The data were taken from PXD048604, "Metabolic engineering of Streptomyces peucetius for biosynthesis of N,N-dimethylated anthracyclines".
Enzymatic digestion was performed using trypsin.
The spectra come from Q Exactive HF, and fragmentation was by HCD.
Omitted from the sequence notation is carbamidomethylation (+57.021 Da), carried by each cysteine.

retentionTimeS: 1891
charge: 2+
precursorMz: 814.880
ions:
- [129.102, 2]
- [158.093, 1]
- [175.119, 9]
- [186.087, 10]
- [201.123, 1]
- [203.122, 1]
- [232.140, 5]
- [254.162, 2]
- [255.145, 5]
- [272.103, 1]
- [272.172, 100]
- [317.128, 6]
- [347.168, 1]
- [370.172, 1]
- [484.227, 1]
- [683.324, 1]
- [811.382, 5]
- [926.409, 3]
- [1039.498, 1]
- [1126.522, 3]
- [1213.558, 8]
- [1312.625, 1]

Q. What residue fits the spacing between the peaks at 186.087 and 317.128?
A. Peak-to-peak difference 131.041; matches methionine (M), residue mass 131.040.

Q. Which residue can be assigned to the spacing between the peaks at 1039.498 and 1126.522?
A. The peaks are 87.024 apart, matching serine (S) with residue mass 87.032.

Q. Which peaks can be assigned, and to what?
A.
mz,ion
175.119,y1 +R
232.140,y2 +G
347.168,y3 +D
484.227,y4 +H
683.324,y6 +AQ
811.382,y8 +GA
926.409,y9 +D
1039.498,y10 +L
1126.522,y11 +S
1213.558,y12 +S
1312.625,y13 +V
186.087,b2 +AN
317.128,b3 +M
158.093,a2

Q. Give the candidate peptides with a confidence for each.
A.
1) ANMVSSLDGAAQHDGR (secure, 99%)

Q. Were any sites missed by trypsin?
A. No missed sites.